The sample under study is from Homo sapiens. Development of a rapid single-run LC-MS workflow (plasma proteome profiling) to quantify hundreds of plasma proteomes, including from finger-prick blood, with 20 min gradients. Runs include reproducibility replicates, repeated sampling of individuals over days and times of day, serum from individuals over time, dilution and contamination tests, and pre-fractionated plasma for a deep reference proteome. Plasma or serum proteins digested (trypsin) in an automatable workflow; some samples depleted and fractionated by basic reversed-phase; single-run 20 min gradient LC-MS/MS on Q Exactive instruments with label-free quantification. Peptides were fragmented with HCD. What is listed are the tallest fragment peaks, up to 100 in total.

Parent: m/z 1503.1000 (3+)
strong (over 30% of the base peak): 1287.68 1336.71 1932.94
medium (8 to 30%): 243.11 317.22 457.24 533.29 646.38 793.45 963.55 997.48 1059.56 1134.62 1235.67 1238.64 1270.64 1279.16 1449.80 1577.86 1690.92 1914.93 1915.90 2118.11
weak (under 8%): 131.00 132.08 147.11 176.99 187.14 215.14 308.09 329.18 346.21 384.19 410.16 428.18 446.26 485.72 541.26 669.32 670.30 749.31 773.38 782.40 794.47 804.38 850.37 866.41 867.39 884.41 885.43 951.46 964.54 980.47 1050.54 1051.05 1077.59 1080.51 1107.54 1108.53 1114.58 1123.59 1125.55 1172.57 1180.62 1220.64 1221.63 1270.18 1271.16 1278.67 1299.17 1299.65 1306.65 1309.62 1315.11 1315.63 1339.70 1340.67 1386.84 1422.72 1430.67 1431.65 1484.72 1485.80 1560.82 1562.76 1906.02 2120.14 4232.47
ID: [+43.0058]-EIPEAQIHEGFQELLRTLNQPDSQLQLTTGNGLFLSEGLK - 0.90
Mods: carbamylation on the N-terminus
Formula: C198H316N54O66
Calculated mass: 4506.3031 Da
Error: -5.5 ppm
Bond coverage: 19 of 39
Observed mass: 4506.278 Da
Order not fixed by the main ion series: E1-R16, T17-L18, P21-D22, S23-Q24, G32-L33, G38-L39
Annotated peaks: {"y1": 147.11, "int TL-CO": 187.14, "int TL": 215.14, "int NQ": 243.11, "y3": 317.22, "int TLN": 329.18, "int QPDS": 428.18, "y4": 446.26, "int TLNQ": 457.24, "y5": 533.29, "int PDSQL": 541.26, "y6": 646.38, "int PDSQLQ": 669.32, "y7": 793.45, "y9": 963.55, "y20-H2O++": 1050.54, "y20-NH3++": 1051.05, "y20++": 1059.56, "y10": 1077.59, "y21-H2O++": 1114.58, "y21++": 1123.59, "y11": 1134.62, "y22++": 1180.62, "y12": 1235.67, "y24-H2O++": 1278.67, "y24-NH3++": 1279.16, "y24++": 1287.68, "y13": 1336.71, "y14": 1449.80, "y15-NH3": 1560.82, "y15": 1577.86, "y16": 1690.92, "y18": 1906.02, "y20": 2118.11}